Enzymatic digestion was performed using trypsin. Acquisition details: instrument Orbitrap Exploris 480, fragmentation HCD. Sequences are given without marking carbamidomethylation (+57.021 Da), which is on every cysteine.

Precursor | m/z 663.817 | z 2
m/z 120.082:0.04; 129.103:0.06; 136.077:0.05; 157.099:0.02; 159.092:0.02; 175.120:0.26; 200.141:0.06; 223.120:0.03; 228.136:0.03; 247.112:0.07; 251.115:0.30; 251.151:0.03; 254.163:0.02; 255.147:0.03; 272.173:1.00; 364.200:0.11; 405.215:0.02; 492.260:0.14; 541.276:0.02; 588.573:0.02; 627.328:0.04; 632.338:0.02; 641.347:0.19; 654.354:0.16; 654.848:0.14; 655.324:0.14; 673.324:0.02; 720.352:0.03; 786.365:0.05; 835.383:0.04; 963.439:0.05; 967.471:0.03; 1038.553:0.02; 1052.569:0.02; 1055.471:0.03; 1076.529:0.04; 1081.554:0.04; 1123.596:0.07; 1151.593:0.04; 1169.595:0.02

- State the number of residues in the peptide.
  The peptide has 11 residues.

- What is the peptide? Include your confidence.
  [+42.0106]-AHLQYMPGDPR
Confidence: 0.99

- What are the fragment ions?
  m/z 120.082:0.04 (?); 129.103:0.06 (?); 136.077:0.05 (imm. Y); 157.099:0.02 (?); 159.092:0.02 (?); 175.120:0.26 (y1); 200.141:0.06 (?); 223.120:0.03 (a2); 228.136:0.03 (?); 247.112:0.07 (?); 251.115:0.30 (b2); 251.151:0.03 (internal-HL); 254.163:0.02 (y2-18); 255.147:0.03 (y2-17); 272.173:1.00 (y2); 364.200:0.11 (b3); 405.215:0.02 (internal-LQY); 492.260:0.14 (b4); 541.276:0.02 (y5); 588.573:0.02 (?); 627.328:0.04 (a5); 632.338:0.02 (?); 641.347:0.19 (?); 654.354:0.16 (?); 654.848:0.14 (?); 655.324:0.14 (b5); 673.324:0.02 (?); 720.352:0.03 (?); 786.365:0.05 (b6); 835.383:0.04 (y7); 963.439:0.05 (y8); 967.471:0.03 (?); 1038.553:0.02 (?); 1052.569:0.02 (?); 1055.471:0.03 (b9); 1076.529:0.04 (y9); 1081.554:0.04 (?); 1123.596:0.07 (?); 1151.593:0.04 (?); 1169.595:0.02 (?)

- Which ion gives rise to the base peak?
  mz=272.173; ion=y2; description=the last 2 residues (PR), charge 1+

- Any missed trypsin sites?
  Zero.